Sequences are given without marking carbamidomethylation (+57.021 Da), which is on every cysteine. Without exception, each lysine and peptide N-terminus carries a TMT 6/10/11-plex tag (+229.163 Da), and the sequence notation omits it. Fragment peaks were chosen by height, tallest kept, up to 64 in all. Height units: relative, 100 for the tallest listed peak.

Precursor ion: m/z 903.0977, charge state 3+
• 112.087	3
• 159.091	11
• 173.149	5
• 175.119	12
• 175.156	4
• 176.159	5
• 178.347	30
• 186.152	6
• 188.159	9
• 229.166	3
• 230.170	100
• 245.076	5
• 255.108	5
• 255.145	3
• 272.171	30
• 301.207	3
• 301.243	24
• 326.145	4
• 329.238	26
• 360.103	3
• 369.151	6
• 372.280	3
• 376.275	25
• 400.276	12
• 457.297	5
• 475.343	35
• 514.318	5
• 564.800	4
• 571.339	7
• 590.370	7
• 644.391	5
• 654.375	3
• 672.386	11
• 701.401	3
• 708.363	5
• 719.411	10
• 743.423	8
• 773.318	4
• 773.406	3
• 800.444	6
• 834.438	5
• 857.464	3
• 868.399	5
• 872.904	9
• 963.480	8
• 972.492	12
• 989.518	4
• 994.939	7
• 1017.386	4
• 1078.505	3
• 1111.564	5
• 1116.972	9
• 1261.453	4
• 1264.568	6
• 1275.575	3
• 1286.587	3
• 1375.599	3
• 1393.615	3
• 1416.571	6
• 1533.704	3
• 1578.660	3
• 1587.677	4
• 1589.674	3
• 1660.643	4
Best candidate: VAGGGTAGGDRWEGEDEDEDVK
Estimated probability: 0.99
Also possible: none close
Modifications: only the fixed ones | Elemental formula: C107[13C]8H177N29[15N]2O44 | Calculated mass: 2706.2775 Da | Cleavages seen: 20 of 21 | Observed mass: 2706.271 Da | Order not shown by the fragments: G14-E15
Annotated peaks:
• 112.087	3 (imm(R-NH3))
• 159.091	11 (imm(W))
• 173.149	5 (?)
• 175.119	12 (?)
• 175.156	4 (?)
• 176.159	5 (?)
• 178.347	30 (?)
• 186.152	6 (?)
• 188.159	9 (?)
• 229.166	3 (?)
• 230.170	100 (cleaved tag)
• 245.076	5 (internal-ED)
• 255.108	5 (?)
• 255.145	3 (?)
• 272.171	30 (?)
• 301.207	3 (?)
• 301.243	24 (a1)
• 326.145	4 (?)
• 329.238	26 (b1)
• 360.103	3 (internal-DED)
• 369.151	6 (?)
• 372.280	3 (a2)
• 376.275	25 (y1)
• 400.276	12 (b2)
• 457.297	5 (b3)
• 475.343	35 (y2)
• 514.318	5 (b4)
• 564.800	4 (b11++)
• 571.339	7 (b5)
• 590.370	7 (y3)
• 644.391	5 (a6)
• 654.375	3 (b6-H2O)
• 672.386	11 (b6)
• 701.401	3 (y4-H2O)
• 708.363	5 (?)
• 719.411	10 (y4)
• 743.423	8 (b7)
• 773.318	4 (?)
• 773.406	3 (?)
• 800.444	6 (b8)
• 834.438	5 (y5)
• 857.464	3 (b9)
• 868.399	5 (y12++)
• 872.904	9 (b16++)
• 963.480	8 (y6)
• 972.492	12 (b10)
• 989.518	4 (?)
• 994.939	7 (b18++)
• 1017.386	4 (?)
• 1078.505	3 (y7)
• 1111.564	5 (b11-NH3)
• 1116.972	9 (b20++)
• 1261.453	4 (?)
• 1264.568	6 (y9)
• 1275.575	3 (?)
• 1286.587	3 (?)
• 1375.599	3 (y10-H2O)
• 1393.615	3 (y10)
• 1416.571	6 (?)
• 1533.704	3 (?)
• 1578.660	3 (?)
• 1587.677	4 (?)
• 1589.674	3 (?)
• 1660.643	4 (?)

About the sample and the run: Species listed for the study: Homo sapiens and Mus musculus. The enzyme used for digestion was trypsin. Mass spectrometer LTQ Orbitrap, fragmentation HCD.